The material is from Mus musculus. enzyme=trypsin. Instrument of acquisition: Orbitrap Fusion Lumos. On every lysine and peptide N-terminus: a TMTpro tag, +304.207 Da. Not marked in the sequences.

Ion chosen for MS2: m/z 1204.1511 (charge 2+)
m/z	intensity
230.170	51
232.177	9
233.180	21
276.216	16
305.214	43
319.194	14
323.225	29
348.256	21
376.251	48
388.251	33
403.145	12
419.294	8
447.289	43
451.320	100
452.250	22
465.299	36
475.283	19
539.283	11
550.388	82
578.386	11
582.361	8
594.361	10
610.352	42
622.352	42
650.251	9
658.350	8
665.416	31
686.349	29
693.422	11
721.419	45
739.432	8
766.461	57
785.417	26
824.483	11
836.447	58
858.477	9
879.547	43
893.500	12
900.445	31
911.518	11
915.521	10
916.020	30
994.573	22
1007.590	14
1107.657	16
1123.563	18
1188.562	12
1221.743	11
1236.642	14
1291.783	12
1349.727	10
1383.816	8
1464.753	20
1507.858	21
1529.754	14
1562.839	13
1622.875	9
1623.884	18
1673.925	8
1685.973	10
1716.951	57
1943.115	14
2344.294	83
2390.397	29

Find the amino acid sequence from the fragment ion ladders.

Precursor m/z 1204.1511, charge 2+, neutral mass 2406.288 Da.

y-ion series, C-terminus onward, starting at 19.018 (water plus a proton):
y1 451.320: +432.302 = K(+304.21)
y2 550.388: +99.068 = V
y3 665.416: +115.028 = D
y4 766.461: +101.045 = T
y5 879.547: +113.086 = L/I
y6 994.573: +115.026 = D
y7 1107.657: +113.084 = L/I
y9 1291.783: +184.126 = perhaps A + L/I (order unknown)
y11 1507.858: +216.075 = perhaps C + L/I, or D + T, or E + S (order unknown)
y12 1622.875: +115.017 = maybe D
From the last y ion up to MH+: 784.42 = an open gap

b series, read from the N-terminus, starting from a proton (1.007):
b1 452.250: +451.243 = M(+15.99) with the terminal +304.21
b2 539.283: +87.033 = S
b3 686.349: +147.066 = F
b4 785.417: +99.068 = V
b5 900.445: +115.028 = maybe D

Sequence with mass gaps: M[+15.9949]SFV[115.028 Da][216.075 Da][184.126 Da]LDLTDVK. Mass does not tell L from I, so L stands for either.

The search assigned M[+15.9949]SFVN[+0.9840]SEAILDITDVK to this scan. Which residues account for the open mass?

Gap 115.028 -> N[+0.9840] (115.027)
Gap 216.075 -> SE (216.075)
Gap 184.126 -> AI (184.121)
Peptide mass: 2406.285 Da (calculated).

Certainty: very strong
Peak annotations: 305.214 is whole tag, 403.145 is int. N[+0.9840]SEA, 451.320 is y1, 452.250 is b1, 475.283 is b2-CH4SO, 539.283 is b2, 550.388 is y2, 622.352 is b3-CH4SO, 658.350 is a3, 665.416 is y3, 686.349 is b3, 721.419 is b4-CH4SO, 766.461 is y4, 785.417 is b4, 836.447 is b5-CH4SO, 879.547 is y5, 900.445 is b5, 994.573 is y6, 1107.657 is y7, 1123.563 is b8-CH4SO, 1236.642 is b9-CH4SO, 1291.783 is y9, 1349.727 is b10-CH4SO, 1464.753 is b11-CH4SO, 1507.858 is y11, 1622.875 is y12